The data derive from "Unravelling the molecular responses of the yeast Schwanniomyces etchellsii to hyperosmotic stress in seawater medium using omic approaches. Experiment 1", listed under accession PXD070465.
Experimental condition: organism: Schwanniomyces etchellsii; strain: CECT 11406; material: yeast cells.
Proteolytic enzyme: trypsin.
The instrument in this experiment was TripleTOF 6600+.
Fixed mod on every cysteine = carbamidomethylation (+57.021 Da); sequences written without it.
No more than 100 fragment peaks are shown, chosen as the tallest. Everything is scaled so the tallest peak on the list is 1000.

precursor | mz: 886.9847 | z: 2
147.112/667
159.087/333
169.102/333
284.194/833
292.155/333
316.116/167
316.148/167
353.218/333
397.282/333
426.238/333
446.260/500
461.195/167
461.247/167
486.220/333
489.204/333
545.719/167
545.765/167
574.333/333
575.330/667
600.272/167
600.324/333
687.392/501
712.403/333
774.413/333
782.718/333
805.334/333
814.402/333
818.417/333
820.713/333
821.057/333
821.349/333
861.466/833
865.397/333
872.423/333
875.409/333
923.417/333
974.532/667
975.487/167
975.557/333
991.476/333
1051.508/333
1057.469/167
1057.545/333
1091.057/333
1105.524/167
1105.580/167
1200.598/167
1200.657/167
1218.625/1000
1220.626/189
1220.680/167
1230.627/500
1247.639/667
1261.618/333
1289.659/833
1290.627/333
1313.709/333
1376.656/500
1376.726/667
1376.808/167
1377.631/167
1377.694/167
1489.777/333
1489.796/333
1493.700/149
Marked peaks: 1218.625 [y11]; 284.194 [b3]; 861.466 [y8]; 1289.659 [y12]; 147.112 [y1]; 687.392 [y6]; 446.260 [y4]; 397.282 [b4]; 1489.777 [y14]; 316.116 [internal ADE]; 1200.598 [y11-18]
Matches:
- LGILSADELSSIQEGLK [0.99]
Modifications: none | Elemental formula: C77H133N19O28 | Monoisotopic mass: 1771.9567 Da | Mass error: -1.1 ppm | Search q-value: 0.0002 | Neutral mass: 1771.955 Da